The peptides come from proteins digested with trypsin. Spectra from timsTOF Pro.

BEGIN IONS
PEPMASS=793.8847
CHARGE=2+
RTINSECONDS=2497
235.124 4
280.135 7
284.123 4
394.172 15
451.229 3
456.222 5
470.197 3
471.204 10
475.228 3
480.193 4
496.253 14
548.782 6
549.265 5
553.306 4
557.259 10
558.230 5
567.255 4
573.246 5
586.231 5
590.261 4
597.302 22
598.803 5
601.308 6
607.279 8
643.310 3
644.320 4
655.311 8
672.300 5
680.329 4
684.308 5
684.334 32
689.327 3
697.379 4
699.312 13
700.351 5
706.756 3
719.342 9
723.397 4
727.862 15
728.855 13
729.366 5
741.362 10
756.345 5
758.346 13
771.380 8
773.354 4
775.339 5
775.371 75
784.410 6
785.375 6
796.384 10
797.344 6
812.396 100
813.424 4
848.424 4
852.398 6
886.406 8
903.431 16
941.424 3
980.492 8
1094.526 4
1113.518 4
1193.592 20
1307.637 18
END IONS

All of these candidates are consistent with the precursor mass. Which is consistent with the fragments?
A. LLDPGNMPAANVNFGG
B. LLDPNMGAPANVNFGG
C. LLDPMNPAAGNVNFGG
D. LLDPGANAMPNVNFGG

The peptide is LLDPNMGAPANVNFGG (B). In terms of matched b and y ions, the counts are 7 for A, 12 for B, 8 for C and 6 for D.

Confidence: secure, 99%
Ions assigned:
- y4, 394.172
- int(PNMGA), 471.204
- int(NVNF), 475.228
- int(PANVN), 496.253
- b5, 553.306
- y6-NH3, 590.261
- y6, 607.279
- b6, 684.334
- b7, 741.362
- y8-NH3, 758.346
- y8, 775.371
- precursor-NH3^2, 785.375
- b8, 812.396
- y10-NH3, 886.406
- y10, 903.431
- b10, 980.492
- b11, 1094.526
- b12, 1193.592
- b13, 1307.637